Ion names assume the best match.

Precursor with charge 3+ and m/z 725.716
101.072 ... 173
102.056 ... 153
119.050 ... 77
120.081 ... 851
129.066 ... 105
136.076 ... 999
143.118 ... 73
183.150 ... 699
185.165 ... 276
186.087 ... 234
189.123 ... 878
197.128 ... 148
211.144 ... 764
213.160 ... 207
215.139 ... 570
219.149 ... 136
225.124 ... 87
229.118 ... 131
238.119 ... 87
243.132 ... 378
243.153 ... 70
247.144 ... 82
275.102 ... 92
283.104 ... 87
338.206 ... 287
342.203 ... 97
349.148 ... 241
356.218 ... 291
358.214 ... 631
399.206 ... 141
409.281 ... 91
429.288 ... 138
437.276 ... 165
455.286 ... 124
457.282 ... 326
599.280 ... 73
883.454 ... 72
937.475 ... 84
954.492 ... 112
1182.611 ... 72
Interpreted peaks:
189.123: y2+
243.132: b2+
356.218: b3+
455.286: b4+
883.454: b8+
954.492: b9+
1182.611: b11+
225.124: b2-H2O+
338.206: b3-H2O+
437.276: b4-H2O+
102.056: a1+
215.139: a2+
183.150: internal-PL-CO
185.165: internal-LV-CO
186.087: internal-GQ
211.144: internal-PL
213.160: internal-LV
219.149: internal-FV-CO
229.118: internal-VE
247.144: internal-FV
342.203: internal-LVE
349.148: internal-YGQ
358.214: internal-PLF
457.282: internal-PLFV
101.072: immonium Q
120.081: immonium F
136.076: immonium Y
Assignment: EILVENGQAVEYGQPLFVIG
Confidence: probable
Modifications: none | Formula: C100H155N23O31 | Explained intensity: 88% | Backbone bonds with an ion: 7 of 19 | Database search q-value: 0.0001 | Taxon: Cupriavidus necator

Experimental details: Taxon: Cupriavidus necator H16. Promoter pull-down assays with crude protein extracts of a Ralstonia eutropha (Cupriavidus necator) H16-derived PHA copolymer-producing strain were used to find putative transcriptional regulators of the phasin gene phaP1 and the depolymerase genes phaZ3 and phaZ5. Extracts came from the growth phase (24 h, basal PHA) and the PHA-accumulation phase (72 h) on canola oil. Experimental condition: strain: Re2058/pCB113 (derived from H16); material: promoter pull-down eluate from crude protein extract; medium: mineral salts medium with canola oil and urea; treatment: promoter DNA pull-down. Proteolysis: trypsin. Instrument: Q Exactive HF. The software merged each recognised isotope cluster into one peak at charge 1.